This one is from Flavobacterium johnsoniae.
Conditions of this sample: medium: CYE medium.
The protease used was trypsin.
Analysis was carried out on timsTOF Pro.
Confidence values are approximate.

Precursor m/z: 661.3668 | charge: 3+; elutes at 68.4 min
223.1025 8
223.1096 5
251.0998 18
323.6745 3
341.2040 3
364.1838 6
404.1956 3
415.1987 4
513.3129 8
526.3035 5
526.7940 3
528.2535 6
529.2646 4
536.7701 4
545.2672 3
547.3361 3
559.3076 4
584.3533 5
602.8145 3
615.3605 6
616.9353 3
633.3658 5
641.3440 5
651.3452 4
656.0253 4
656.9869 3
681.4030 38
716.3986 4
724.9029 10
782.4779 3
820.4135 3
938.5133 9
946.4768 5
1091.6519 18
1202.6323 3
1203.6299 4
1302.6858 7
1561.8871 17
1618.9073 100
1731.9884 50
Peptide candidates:
1. SYIGLGYHPTIVPAPIQR, probability 99%
Modifications: none
Molecular formula: C93H144N24O24
Precursor mass error: +0.0 ppm
Cleavages seen: 10 of 17
Fragment assignments: 513.3129 -> y4 | 584.3533 -> y5 | 681.4030 -> y6 | 341.2040 -> y6 2+ | 1091.6519 -> y10 | 724.9029 -> y13 2+ | 1561.8871 -> y14 | 1618.9073 -> y15 | 1731.9884 -> y16 | 251.0998 -> b2 | 364.1838 -> b3 | 545.2672 -> b10 2+ | 1202.6323 -> b11 | 651.3452 -> b12 2+ | 716.3986 -> y13-NH3 2+ | 223.1096 -> a2 | 1203.6299 -> b11 iso1